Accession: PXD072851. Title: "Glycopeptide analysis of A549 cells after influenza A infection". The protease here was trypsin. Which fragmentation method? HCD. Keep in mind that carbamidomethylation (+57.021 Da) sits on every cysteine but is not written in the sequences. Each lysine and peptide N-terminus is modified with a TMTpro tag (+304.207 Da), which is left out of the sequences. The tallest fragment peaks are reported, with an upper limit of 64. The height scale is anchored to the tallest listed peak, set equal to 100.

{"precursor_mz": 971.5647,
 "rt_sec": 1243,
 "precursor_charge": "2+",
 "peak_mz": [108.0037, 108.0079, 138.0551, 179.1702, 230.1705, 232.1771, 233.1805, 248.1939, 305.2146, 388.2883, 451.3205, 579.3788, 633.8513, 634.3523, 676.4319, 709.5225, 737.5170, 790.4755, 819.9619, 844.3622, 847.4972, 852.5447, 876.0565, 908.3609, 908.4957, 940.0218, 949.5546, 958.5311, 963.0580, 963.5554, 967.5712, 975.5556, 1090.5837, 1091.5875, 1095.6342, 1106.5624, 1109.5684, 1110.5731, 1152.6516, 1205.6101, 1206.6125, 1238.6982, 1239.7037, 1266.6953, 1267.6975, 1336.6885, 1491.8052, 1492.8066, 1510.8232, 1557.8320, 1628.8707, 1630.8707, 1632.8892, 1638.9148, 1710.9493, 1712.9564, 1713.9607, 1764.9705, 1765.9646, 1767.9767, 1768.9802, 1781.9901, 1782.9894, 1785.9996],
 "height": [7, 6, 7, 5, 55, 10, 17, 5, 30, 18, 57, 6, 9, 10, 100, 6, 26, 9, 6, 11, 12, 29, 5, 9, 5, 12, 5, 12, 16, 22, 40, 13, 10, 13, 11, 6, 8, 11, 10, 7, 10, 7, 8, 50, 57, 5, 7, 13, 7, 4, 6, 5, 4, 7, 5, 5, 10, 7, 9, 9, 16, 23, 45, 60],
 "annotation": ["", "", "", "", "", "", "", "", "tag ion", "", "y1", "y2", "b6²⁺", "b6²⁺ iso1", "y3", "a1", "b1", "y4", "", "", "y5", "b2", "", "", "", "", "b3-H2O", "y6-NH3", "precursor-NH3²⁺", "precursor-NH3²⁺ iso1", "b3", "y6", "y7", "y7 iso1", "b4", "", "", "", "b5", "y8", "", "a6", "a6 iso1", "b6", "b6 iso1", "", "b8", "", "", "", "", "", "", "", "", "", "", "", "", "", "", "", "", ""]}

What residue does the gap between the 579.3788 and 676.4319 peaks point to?
Subtraction gives 97.0531, which matches the residue mass of proline (P) (97.0528).

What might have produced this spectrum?
KDDQGNPQK
Match confidence: 99%

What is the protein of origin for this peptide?
Nucleolar protein 8 (NOL8, Q76FK4, Homo sapiens), residues 43 to 51.

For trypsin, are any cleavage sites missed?
Number missed: 1, directly after K1.

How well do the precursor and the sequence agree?
Computed m/z 971.5623, giving +2.4 ppm error.

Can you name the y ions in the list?
y1, y2, y3, y4, y5, y6, y7 and y8.